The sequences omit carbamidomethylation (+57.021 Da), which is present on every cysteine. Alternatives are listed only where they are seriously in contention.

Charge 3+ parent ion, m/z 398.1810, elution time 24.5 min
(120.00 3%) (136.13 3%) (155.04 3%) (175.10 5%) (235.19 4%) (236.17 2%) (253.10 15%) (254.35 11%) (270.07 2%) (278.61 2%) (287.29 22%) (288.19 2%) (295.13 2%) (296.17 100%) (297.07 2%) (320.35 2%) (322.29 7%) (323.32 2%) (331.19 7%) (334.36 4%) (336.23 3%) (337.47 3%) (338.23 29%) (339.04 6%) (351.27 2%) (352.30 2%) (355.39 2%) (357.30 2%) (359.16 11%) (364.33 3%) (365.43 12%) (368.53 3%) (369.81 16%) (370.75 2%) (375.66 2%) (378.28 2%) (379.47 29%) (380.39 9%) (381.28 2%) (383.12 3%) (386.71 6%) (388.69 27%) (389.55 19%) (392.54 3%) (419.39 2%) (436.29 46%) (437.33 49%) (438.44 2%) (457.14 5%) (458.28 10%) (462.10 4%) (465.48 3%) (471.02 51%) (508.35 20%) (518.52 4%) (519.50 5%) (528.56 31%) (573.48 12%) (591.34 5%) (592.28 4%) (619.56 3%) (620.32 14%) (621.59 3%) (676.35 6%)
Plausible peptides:
* HDFGYHNFR | 99%
Chemical formula: C55H69N17O14; Precursor error: +0.2 ppm; Share of listed intensity explained: 35%; Bonds covered: 6 of 8; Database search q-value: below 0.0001; Residues whose order the peaks leave open: F3-Y5
Labelled peaks:
m/z 471.02: y7 2+
m/z 436.29: y3
m/z 528.56: y8 2+
m/z 379.47: b6 2+
m/z 287.29: y4 2+
m/z 253.10: b2
m/z 620.32: b5
m/z 573.48: y4
m/z 322.29: y2
m/z 175.10: y1
m/z 235.19: b2-H2O
m/z 136.13: immonium Y

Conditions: The sample was taken from Verticillium longisporum. Recorded for this sample: strain: Vl43; material: culture supernatant (exoproteome); medium: simulated xylem medium; time: 4 days in test medium after 4 days pre-culture. Proteins were proteolysed with trypsin. Peptides were fragmented with CID and the spectra were recorded on LTQ Orbitrap Velos. Fragment tolerance: 0.5 m/z.